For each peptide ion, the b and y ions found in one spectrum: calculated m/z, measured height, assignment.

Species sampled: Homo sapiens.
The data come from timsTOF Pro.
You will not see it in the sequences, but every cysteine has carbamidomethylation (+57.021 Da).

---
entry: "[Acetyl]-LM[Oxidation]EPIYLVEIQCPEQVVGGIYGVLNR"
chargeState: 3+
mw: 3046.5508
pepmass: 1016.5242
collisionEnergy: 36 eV
peak_list:
  - [289.162, 76, "y2"]
  - [402.246, 60, "y3"]
  - [474.767, 83, "y9 2+"]
  - [501.314, 83, "y4"]
  - [558.336, 44, "y5"]
  - [573.835, 8, "y11 2+"]
  - [637.864, 24, "y12 2+"]
  - [721.399, 100, "y6"]
  - [750.912, 54, "y14 2+"]
  - [830.927, 48, "y15 2+"]
  - [834.483, 100, "y7"]
  - [891.505, 38, "y8"]
  - [894.957, 69, "y16 2+"]
  - [948.526, 46, "y9"]
  - [951.499, 59, "y17 2+"]
  - [1016.020, 23, "y18 2+"]
  - [1047.595, 67, "y10"]
  - [1146.663, 19, "y11"]
  - [1373.218, 39, "y24 2+"]
  - [1403.764, 35, "y13"]
  - [1446.735, 22, "y25 2+"]
  - [1500.817, 11, "y14"]
  - [1660.848, 34, "y15"]

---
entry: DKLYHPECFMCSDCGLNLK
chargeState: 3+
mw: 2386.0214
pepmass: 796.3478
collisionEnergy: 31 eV
peak_list:
  - [260.197, 75, "y2"]
  - [487.324, 44, "y4"]
  - [520.277, 52, "b4"]
  - [657.336, 36, "b5"]
  - [661.289, 22, "b10 2+"]
  - [704.376, 45, "y6"]
  - [741.304, 21, "b11 2+"]
  - [754.388, 64, "b6"]
  - [819.403, 31, "y7"]
  - [865.854, 51, "y14 2+"]
  - [906.435, 14, "y8"]
  - [1015.915, 100, "y16 2+"]
  - [1066.466, 32, "y9"]
  - [1190.530, 46, "b9"]
  - [1197.506, 74, "y10"]
  - [1321.570, 10, "b10"]

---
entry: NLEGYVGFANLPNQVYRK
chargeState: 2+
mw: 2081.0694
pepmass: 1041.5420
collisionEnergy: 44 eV
peak_list:
  - [357.177, 100, "b3"]
  - [414.198, 40, "b4"]
  - [466.277, 79, "y3"]
  - [565.346, 17, "y4"]
  - [577.262, 78, "b5"]
  - [880.420, 74, "b8"]
  - [904.500, 50, "y7"]
  - [951.457, 34, "b9"]
  - [1131.627, 81, "y9"]
  - [1178.584, 17, "b11"]
  - [1202.664, 38, "y10"]
  - [1349.732, 31, "y11"]
  - [1505.822, 72, "y13"]
  - [1668.886, 48, "y14"]

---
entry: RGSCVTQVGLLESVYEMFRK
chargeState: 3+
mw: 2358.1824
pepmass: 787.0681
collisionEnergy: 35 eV
peak_list:
  - [331.158, 41, "b6 2+"]
  - [395.187, 31, "b7 2+"]
  - [437.218, 47, "y6 2+"]
  - [444.721, 46, "b8 2+"]
  - [450.282, 39, "y3"]
  - [461.193, 21, "b4"]
  - [473.232, 44, "b9 2+"]
  - [486.752, 44, "y7 2+"]
  - [529.774, 79, "b10 2+"]
  - [530.268, 40, "y8 2+"]
  - [560.261, 37, "b5"]
  - [581.323, 73, "y4"]
  - [586.316, 44, "b11 2+"]
  - [594.790, 29, "y9 2+"]
  - [650.838, 43, "b12 2+"]
  - [651.332, 52, "y10 2+"]
  - [661.309, 37, "b6"]
  - [694.354, 35, "b13 2+"]
  - [710.365, 22, "y5"]
  - [785.919, 22, "y13 2+"]
  - [789.367, 62, "b7"]
  - [849.948, 40, "y14 2+"]
  - [873.429, 48, "y6"]
  - [888.436, 52, "b8"]
  - [945.457, 100, "b9"]
  - [955.461, 21, "b17 2+"]
  - [972.497, 30, "y7"]
  - [1058.541, 51, "b10"]
  - [1059.529, 50, "y8"]
  - [1107.046, 10, "b19 2+"]
  - [1171.625, 26, "b11"]
  - [1188.572, 43, "y9"]
  - [1300.668, 45, "b12"]
  - [1301.656, 39, "y10"]
  - [1387.700, 22, "b13"]
  - [1414.740, 22, "y11"]
  - [1471.761, 34, "y12"]
  - [1486.768, 41, "b14"]
  - [1570.830, 20, "y13"]

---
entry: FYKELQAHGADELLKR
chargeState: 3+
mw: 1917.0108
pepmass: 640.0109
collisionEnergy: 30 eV
peak_list:
  - [416.298, 45, "y3"]
  - [439.234, 28, "b3"]
  - [451.259, 60, "y8 2+"]
  - [509.261, 78, "b8 2+"]
  - [519.788, 100, "y9 2+"]
  - [529.382, 37, "y4"]
  - [537.772, 59, "b9 2+"]
  - [555.307, 57, "y10 2+"]
  - [568.277, 56, "b4"]
  - [573.291, 40, "b10 2+"]
  - [619.336, 24, "y11 2+"]
  - [630.804, 49, "b11 2+"]
  - [658.425, 9, "y5"]
  - [675.878, 69, "y12 2+"]
  - [681.361, 21, "b5"]
  - [695.325, 80, "b12 2+"]
  - [740.399, 32, "y13 2+"]
  - [751.867, 50, "b13 2+"]
  - [773.452, 9, "y6"]
  - [804.447, 78, "y14 2+"]
  - [809.419, 8, "b6"]
  - [844.489, 8, "y7"]
  - [880.456, 51, "b7"]
  - [885.979, 19, "y15 2+"]
  - [901.510, 35, "y8"]
  - [1017.515, 40, "b8"]
  - [1038.569, 40, "y9"]
  - [1109.606, 34, "y10"]